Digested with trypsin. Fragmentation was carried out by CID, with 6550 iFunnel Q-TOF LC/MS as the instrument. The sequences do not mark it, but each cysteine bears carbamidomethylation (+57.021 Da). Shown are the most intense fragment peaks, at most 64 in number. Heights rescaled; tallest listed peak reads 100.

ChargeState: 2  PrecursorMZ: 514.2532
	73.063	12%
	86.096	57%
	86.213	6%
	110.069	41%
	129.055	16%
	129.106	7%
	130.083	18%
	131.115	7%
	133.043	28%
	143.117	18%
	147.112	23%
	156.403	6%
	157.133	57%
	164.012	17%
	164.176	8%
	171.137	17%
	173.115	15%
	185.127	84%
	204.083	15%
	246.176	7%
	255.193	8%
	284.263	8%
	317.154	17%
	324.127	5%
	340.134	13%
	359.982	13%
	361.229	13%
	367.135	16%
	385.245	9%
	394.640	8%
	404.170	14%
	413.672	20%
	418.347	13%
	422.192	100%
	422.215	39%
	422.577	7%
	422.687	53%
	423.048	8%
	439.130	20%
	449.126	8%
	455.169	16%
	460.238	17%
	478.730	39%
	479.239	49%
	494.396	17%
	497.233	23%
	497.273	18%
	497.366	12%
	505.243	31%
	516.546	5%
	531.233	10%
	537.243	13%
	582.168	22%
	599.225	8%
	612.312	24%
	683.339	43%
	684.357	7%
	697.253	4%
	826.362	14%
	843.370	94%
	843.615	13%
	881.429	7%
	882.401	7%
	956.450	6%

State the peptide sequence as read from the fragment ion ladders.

Given a precursor m/z of 514.2532 and a charge of 2+, the neutral mass equals 1026.492 Da.

y series | from C-terminus | start H2O + H+ (19.018):
y1 147.112: +128.094 = K
y2 246.176: +99.064 = V
y4 497.273: +251.097 = possibly H + N (order not shown)
y5 612.312: +115.039 = D
y6 683.339: +71.027 = A
y7 843.370: +160.031 = C(+57.02)
y8 956.450: +113.080 = L/I
MH+ minus the last y ion: 71.05 = A

With a proton (1.007) as the starting point, the b ladder from the N-terminus reads:
b2 185.127: +184.120 = possibly A + L/I (order not shown)
b? 531.233: +346.106 = possibly C(+57.02) + W (order not shown)

Partial sequence: ALCAD<gap 251.097>VK. Mass does not tell L from I, so L stands for either.

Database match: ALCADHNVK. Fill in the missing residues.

HN weighs 251.102, for the gap of 251.097.
Peptide mass: 1026.492 Da (calculated).

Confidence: 99%
Ion assignments: 147.112 = y1 | 246.176 = y2 | 497.273 = y4 | 612.312 = y5 | 683.339 = y6 | 843.370 = y7 | 422.192 = y7++ | 956.450 = y8 | 478.730 = y8++ | 185.127 = b2 | 531.233 = b5 | 826.362 = y7-NH3 | 413.672 = y7-NH3++ | 157.133 = a2 | 505.243 = parent-H2O++ | 324.127 = int ADH | 367.135 = int DHN | 86.096 = L/I immonium | 110.069 = H immonium | 133.043 = C(cam) immonium